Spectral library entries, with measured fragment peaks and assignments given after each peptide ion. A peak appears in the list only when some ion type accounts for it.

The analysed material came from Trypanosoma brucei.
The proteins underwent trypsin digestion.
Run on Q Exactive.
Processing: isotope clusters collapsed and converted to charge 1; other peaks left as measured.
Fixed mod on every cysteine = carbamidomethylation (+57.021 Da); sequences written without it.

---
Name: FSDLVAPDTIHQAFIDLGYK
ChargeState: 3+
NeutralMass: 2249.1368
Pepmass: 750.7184
mz_array: [120.081,129.102,136.076,147.113,171.113,207.112,213.087,215.138,229.119,328.185,332.125,350.134,480.283,703.371,809.414,844.924,894.480,926.483,1054.536,1191.610]
intensity_array: [1.00,0.10,0.31,0.14,0.15,0.06,0.07,0.08,0.10,0.08,0.11,0.48,0.21,0.10,0.31,0.16,0.08,0.08,0.09,0.07]
ann: ["Imm-F","y1-H2O+","Imm-Y","y1+","internal VA","a2+","internal PD","internal TI","internal DL","internal DLV","b3-H2O+","b3+","y4+","y12++","y14++","y15++","y16++","y8+","y9+","y10+"]
Posterior probability: 0.99

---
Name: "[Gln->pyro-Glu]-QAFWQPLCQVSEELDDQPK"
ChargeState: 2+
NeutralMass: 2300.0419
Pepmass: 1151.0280
mz_array: [120.081,147.114,159.092,244.166,306.162,315.145,334.156,355.197,371.176,372.225,462.214,487.254,488.231,499.236,516.225,598.299,602.275,644.274,715.362,1060.475,1159.536,1270.580,1447.610,1657.789]
intensity_array: [0.14,0.03,1.00,0.25,0.06,0.15,0.31,0.03,0.06,0.04,0.05,0.04,0.29,0.09,0.53,0.04,0.07,0.04,0.07,0.35,0.21,0.04,0.07,0.29]
ann: ["Imm-F","y1+","Imm-W","y2+","internal FW-CO","internal WQ","internal FW","y3-NH3+","internal PLC","y3+","internal FWQ","y4+","a4+","internal QPLC","b4+","internal PLCQV","y5+","b5+","y6+","y9+","y10+","y11-NH3+","y12+","y14+"]
Posterior probability: 0.99

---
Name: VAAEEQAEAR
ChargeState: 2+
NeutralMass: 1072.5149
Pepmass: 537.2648
mz_array: [101.072,102.056,115.087,143.082,143.118,171.113,173.092,175.119,201.087,240.098,241.082,242.150,246.156,258.108,259.092,272.124,330.130,343.198,371.195,375.199,401.168,446.237,452.210,458.185,556.283,557.268,574.295,685.330,703.337,814.365,832.379,885.403,886.386,903.417,974.456]
intensity_array: [0.04,0.08,0.06,0.08,0.45,0.58,0.12,0.10,0.17,0.05,0.02,0.13,0.22,0.02,0.02,0.06,0.03,0.02,0.03,0.10,0.03,0.24,0.02,0.02,0.02,0.07,0.32,0.05,0.56,0.08,0.45,0.04,0.02,1.00,0.39]
ann: ["Imm-Q","Imm-E","internal AA-CO","internal AA","a2+","b2+","internal AE-CO","y1+","internal AE","internal EQ-H2O","internal EE-H2O","b3+","y2+","internal EQ","internal EE","internal AAE","internal AEE","a4+","b4+","y3+","internal AAEE","y4+","y8++","internal AEEQ","y5-H2O+","y5-NH3+","y5+","y6-H2O+","y6+","y7-H2O+","y7+","y8-H2O+","y8-NH3+","y8+","y9+"]
Posterior probability: 0.99

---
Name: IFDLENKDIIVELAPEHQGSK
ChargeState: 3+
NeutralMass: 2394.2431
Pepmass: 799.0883
mz_array: [101.072,102.056,110.072,120.081,129.103,201.124,229.119,233.166,243.133,261.161,342.204,376.188,402.201,419.227,427.214,492.221,556.285,685.324,764.370,765.362,782.382,835.402,853.418,966.503,975.480,1060.574,1077.534,1088.565,1095.546,1194.615,1201.649,1300.725,1429.756]
intensity_array: [0.03,0.04,0.04,0.11,0.06,0.08,0.09,0.12,0.03,0.06,0.06,0.10,0.03,0.06,0.08,0.04,0.16,0.05,0.04,0.03,1.00,0.04,0.30,0.15,0.17,0.06,0.05,0.39,0.16,0.12,0.17,0.04,0.04]
ann: ["Imm-Q","Imm-E","Imm-H","Imm-F","y1-H2O+","internal DL-CO","internal DL","a2+","internal LE","b2+","internal DII","b3+","y4-NH3+","y4+","y8++","internal PEHQ","y5+","y6+","y7-H2O+","y7-NH3+","y7+","y8-H2O+","y8+","y9+","b8+","a9+","y10-H2O+","b9+","y10+","y11+","b10+","b11+","b12+"]
Posterior probability: 0.99

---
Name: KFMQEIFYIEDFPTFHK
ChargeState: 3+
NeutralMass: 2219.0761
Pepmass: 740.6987
mz_array: [101.072,102.056,110.072,120.081,129.103,130.087,136.076,147.113,215.140,240.098,243.134,249.160,258.108,266.162,277.154,284.172,285.136,358.161,371.193,431.241,483.235,532.290,611.334,629.343,664.312,760.374,776.410,777.401,891.437,896.466,907.449,924.467,1002.463,1020.481,1059.532,1087.530,1133.566,1200.608,1444.686]
intensity_array: [0.06,0.11,0.12,0.85,0.43,0.06,1.00,0.07,0.10,0.05,0.10,0.12,0.05,0.10,0.05,0.23,0.05,0.06,0.06,0.11,0.06,0.07,0.08,0.67,0.22,0.07,0.24,0.54,0.37,0.05,0.05,0.65,0.14,0.49,0.06,0.50,0.21,0.08,0.05]
ann: ["Imm-Q","Imm-E","Imm-H","Imm-F","y1-H2O+","y1-NH3+","Imm-Y","y1+","internal EI-CO","internal QE-H2O","internal EI","internal YI-CO","internal QE","y2-H2O+","internal YI","y2+","internal FH","internal IED","internal QEI","y3+","internal PTFH","y4+","y5-H2O+","y5+","b5+","b6-NH3+","y6+","b6+","y7+","a7+","y14++","b7+","y8-H2O+","y8+","a8+","b8+","y9+","b9+","b11+"]
Posterior probability: 0.99